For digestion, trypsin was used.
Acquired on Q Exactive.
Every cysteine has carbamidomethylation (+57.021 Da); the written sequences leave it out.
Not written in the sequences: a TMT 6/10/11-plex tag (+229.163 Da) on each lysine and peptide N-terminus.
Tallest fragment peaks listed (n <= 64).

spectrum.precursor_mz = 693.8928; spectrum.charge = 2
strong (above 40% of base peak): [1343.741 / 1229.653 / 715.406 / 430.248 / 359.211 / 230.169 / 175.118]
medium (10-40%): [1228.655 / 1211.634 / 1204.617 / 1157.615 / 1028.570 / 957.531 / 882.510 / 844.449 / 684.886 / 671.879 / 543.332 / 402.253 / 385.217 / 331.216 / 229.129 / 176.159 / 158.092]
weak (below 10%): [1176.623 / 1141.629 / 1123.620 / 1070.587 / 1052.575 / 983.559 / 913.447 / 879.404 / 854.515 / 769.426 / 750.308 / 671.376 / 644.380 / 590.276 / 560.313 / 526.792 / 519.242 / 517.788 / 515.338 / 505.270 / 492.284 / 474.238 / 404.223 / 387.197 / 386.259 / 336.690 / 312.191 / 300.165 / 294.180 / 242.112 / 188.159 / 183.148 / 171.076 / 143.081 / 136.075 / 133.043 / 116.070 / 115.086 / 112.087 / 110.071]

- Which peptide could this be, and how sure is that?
  EAIEPITSAAR
Match confidence: confident, 99%

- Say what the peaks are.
  112.087  imm. R-NH3
115.086  int AA-CO
143.081  int AA
158.092  y1-NH3
175.118  y1
229.129  y2-NH3
230.169  cleaved tag
294.180  int PIT-H2O
300.165  y3-NH3
312.191  int PIT
331.216  a1
359.211  b1
387.197  y4-NH3
402.253  a2
404.223  y4
430.248  b2
505.270  y5
515.338  a3
543.332  b3
684.886  prec-H2O^2+
715.406  y7
769.426  b5
844.449  y8
854.515  a6
882.510  b6
957.531  y9
983.559  b7
1028.570  y10
1052.575  b8-H2O
1070.587  b8
1123.620  b9-H2O
1141.629  b9

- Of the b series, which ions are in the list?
  b1, b2, b3, b5, b6, b7, b8 and b9.